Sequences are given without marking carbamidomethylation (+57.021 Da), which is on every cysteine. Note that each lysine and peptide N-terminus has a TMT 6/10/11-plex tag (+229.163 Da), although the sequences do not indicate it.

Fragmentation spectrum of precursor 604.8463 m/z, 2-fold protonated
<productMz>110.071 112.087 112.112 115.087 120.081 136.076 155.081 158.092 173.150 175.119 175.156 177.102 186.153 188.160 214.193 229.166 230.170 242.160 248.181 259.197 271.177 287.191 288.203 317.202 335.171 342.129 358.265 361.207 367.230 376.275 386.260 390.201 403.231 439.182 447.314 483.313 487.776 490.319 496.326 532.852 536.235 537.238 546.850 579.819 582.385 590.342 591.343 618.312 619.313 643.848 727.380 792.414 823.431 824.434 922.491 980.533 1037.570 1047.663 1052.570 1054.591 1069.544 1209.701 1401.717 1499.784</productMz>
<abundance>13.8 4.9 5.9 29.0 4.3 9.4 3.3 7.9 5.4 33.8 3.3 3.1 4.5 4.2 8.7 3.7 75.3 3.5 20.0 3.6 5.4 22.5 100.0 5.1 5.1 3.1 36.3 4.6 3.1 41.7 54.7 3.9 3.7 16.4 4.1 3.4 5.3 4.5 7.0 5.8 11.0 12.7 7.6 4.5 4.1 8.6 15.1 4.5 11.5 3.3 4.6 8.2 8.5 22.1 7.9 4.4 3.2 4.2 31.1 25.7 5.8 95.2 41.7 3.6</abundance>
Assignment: GVPPPEDLR
ID confidence: near certain
Intensity explained: 43%
Cleavages seen: 6 of 8
Protein: Pleckstrin homology domain-containing family A member 6 (PLEKHA6, Q9Y2H5)
Position in protein: 327-335
Ion assignments: 112.09 [R-NH3 immonium], 158.09 [y1-NH3], 175.12 [y1], 230.17 [intact tag], 259.20 [a1], 271.18 [y2-NH3], 287.19 [b1], 288.20 [y2], 342.13 [internal PED], 358.27 [a2], 386.26 [b2], 403.23 [y3], 439.18 [internal PPED], 483.31 [b3], 536.24 [internal PPPED], 823.43 [y7], 922.49 [y8]

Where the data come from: Source organism: Homo sapiens. Sample conditions: material: esophageal biopsy; multiplexed: Barrett's esophagus, paired adjacent normal and non-Barrett's control biopsies. Protein cleavage by trypsin. For these measurements the instrument was Q Exactive HF-X. The software merged each recognised isotope cluster into one peak at charge 1.